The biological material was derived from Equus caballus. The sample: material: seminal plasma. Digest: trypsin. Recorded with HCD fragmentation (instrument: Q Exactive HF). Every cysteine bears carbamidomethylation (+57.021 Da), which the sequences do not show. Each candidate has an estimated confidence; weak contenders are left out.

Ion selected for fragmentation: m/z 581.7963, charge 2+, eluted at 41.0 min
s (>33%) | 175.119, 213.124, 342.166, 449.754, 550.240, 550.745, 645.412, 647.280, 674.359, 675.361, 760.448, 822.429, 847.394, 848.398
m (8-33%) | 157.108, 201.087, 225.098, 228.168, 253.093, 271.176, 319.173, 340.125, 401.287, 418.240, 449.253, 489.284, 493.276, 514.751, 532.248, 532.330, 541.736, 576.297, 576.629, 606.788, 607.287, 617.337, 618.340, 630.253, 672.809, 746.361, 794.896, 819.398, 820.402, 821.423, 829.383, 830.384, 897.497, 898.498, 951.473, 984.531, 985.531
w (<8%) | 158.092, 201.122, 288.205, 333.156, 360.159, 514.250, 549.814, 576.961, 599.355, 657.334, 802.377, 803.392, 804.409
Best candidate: [Formyl]-LAEFGQAVGSR, highly likely
Modified residues: formylation on the N-terminus
Theoretical neutral mass: 1161.5778 Da
Backbone bonds with an ion: 7 of 10
Taxon: Equus caballus
Neutral mass: 1161.578 Da
Order not fixed by the main ion series: L1-A2, Q6-A7, G9-S10
Labelled peaks:
674.359	y7
175.119	y1
213.124	b2
342.166	b3
319.173	y3
821.423	y8
418.240	y4
157.108	y1-H2O
617.337	y6
333.156	internal-FGQ
158.092	y1-NH3
657.334	y7-NH3